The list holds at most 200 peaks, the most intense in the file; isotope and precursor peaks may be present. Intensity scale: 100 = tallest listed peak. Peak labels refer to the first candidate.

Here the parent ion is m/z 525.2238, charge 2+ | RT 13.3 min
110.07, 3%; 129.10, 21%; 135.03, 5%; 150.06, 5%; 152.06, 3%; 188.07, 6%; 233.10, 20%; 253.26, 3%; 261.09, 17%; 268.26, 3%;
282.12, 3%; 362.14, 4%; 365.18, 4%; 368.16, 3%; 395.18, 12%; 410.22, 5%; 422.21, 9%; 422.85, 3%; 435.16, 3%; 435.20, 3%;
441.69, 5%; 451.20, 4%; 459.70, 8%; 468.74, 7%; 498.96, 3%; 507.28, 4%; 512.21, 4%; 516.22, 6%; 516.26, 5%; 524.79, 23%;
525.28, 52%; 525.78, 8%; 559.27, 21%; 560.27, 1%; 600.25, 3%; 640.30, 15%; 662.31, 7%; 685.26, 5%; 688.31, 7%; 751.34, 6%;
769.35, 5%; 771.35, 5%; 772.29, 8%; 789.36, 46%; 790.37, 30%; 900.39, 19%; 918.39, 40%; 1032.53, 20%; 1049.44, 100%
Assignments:
ion	m/z
y1	150.06
y3	365.18
y4	422.21
y5	559.27
y6	688.31
y7	789.36
y7++	395.18
y8	918.39
y8++	459.70
b2	261.09
b3	362.14
b6	685.26
b7	772.29
b8	900.39
b8-H2O++	441.69
a2	233.10
prec-H2O++	516.22
prec	1049.44
int. HGS	282.12
int. TEH	368.16
int. HGSK	410.22
immonium H	110.07
y5 13C	560.27
Top hit: METEHGSKM
Assignment confidence: 0.99
Mods: none; Chemical formula: C41H68N12O16S2; Calculated monoisotopic mass: 1048.4318 Da; Mass error: +1.2 ppm; Share of listed intensity explained: 58%; Cleavages seen: 8 of 8; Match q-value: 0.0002; Source protein: Condensin-2 complex subunit G2 (NCAPG2, Q86XI2); Location: 81-89; Taxon: Homo sapiens; Measured neutral mass: 1048.433 Da

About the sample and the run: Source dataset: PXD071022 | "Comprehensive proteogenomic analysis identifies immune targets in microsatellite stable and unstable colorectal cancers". Sampled organism(s): Homo sapiens. Recorded for this sample: material: primary tumor tissue (large intestine); clinical group: mucinous adenocarcinoma; extract: HLA class I peptides (W6/32 immunoprecipitation). A protease was not used on the sample before the peptides were measured. Instrument for these spectra: Orbitrap Ascend.